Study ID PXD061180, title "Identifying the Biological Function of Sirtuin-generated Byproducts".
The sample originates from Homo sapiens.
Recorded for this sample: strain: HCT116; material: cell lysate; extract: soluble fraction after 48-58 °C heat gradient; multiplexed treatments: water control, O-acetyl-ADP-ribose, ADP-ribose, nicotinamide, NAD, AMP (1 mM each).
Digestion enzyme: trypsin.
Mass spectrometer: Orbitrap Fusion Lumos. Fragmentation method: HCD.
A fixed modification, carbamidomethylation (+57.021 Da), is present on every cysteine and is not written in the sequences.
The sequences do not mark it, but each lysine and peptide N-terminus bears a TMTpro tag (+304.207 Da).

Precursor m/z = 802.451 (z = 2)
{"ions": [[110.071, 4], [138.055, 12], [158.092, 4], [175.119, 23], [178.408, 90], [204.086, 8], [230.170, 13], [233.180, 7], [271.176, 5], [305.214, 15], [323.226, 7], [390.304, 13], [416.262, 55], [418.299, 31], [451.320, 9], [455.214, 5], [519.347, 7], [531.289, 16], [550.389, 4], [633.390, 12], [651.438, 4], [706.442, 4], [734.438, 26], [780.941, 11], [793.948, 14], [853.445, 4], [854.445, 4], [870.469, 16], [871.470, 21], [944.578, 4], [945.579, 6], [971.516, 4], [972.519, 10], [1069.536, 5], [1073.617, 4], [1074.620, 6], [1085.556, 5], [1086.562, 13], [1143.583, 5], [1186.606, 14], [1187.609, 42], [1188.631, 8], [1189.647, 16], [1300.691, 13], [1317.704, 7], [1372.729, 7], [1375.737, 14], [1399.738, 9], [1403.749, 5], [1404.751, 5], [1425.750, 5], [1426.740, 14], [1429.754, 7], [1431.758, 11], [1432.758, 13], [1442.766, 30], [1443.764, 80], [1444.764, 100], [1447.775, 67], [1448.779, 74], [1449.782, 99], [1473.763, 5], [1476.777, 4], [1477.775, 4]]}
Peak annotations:
416.262: y3
418.299: b1
734.438: b4
175.119: y1
531.289: y4
870.469: y7
305.214: whole tag
1186.606: y10
390.304: a1
633.390: b3
519.347: b2
1085.556: y9
455.214: int(PLED)
271.176: y2-NH3
1073.617: b7
854.445: y7-NH3 M+1
853.445: y7-NH3
944.578: b6
158.092: y1-NH3
971.516: y8
706.442: a4
Interpretation: LTNTPLEDQLR
Match confidence: 0.99
Calculated mass: 1602.8902 Da; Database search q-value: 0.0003; Source protein: Ubiquitin-like modifier-activating enzyme 1 (UBA1, P22314); Taxon: Homo sapiens; Stretches of unproven order: P5-L6, Q9-L10